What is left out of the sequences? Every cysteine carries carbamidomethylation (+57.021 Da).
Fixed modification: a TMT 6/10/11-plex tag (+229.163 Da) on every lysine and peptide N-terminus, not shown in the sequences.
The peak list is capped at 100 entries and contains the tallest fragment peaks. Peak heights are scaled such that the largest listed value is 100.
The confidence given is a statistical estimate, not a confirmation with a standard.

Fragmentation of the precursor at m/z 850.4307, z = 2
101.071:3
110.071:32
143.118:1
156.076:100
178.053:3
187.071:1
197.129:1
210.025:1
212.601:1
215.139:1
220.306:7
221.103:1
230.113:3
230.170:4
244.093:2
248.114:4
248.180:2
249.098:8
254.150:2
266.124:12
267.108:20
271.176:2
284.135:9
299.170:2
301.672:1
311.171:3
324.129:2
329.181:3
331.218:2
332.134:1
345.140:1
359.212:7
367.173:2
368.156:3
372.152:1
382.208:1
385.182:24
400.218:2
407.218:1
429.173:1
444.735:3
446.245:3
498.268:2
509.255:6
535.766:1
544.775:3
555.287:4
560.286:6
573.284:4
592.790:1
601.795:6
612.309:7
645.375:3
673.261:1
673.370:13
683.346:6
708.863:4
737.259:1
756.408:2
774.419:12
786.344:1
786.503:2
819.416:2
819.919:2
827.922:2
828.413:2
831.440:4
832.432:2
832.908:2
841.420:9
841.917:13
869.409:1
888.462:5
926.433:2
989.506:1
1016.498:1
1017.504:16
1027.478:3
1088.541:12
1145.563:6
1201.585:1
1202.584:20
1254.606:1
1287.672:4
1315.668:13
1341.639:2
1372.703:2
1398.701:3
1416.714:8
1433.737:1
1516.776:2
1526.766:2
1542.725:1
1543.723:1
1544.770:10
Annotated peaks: 156.076 [y1]; 284.135 [y2]; 385.182 [y3]; 498.268 [y4]; 555.287 [y5]; 612.309 [y6]; 683.346 [y7]; 869.409 [y9]; 926.433 [y10]; 1027.478 [y11]; 1254.606 [y13]; 1341.639 [y14]; 359.212 [b1]; 446.245 [b2]; 560.286 [b3]; 673.370 [b4]; 774.419 [b5]; 831.440 [b6]; 888.462 [b7]; 1017.504 [b8]; 1088.541 [b9]; 1145.563 [b10]; 1202.584 [b11]; 1315.668 [b12]; 1416.714 [b13]; 1544.770 [b14]; 266.124 [y2-18]; 267.108 [y2-17]; 367.173 [y3-18]; 368.156 [y3-17]; 756.408 [b5-18]; 1398.701 [b13-18]; 1526.766 [b14-18]; 331.218 [a1]; 645.375 [a4]; 989.506 [a8]; 1287.672 [a12]; 1516.776 [a14]; 841.420 [prec-18(2+)]; 841.917 [prec-17(2+)]; 187.071 [internal GE]; 197.129 [internal IT-18]; 215.139 [internal IT]; 230.113 [internal TQ]; 244.093 [internal GGE]; 299.170 [internal AGGI]; 311.171 [internal NIT-18]; 329.181 [internal NIT]; 345.140 [internal TGGE]; 400.218 [internal GITQ]; 101.071 [Q immonium]; 110.071 [H immonium]; 230.170 [whole tag]
Likeliest peptide: ESNITGGEAGGITQH (99%)
Formula: C67[13C]4H115N20[15N]O27
Theoretical neutral mass: 1698.8376 Da
Precursor mass error: +5.4 ppm
Explained intensity: 82%
Bonds covered: 14 of 14
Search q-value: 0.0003
Species: Oceanidesulfovibrio marinus
Neutral mass: 1698.847 Da
Stretches of unproven order: none

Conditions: This sample is of Oceanidesulfovibrio marinus origin. Sample details: run type: fraction series; strain: CS1; material: cells. Proteolytic enzyme: trypsin. Note that the data were acquired on Q Exactive Plus with HCD fragmentation.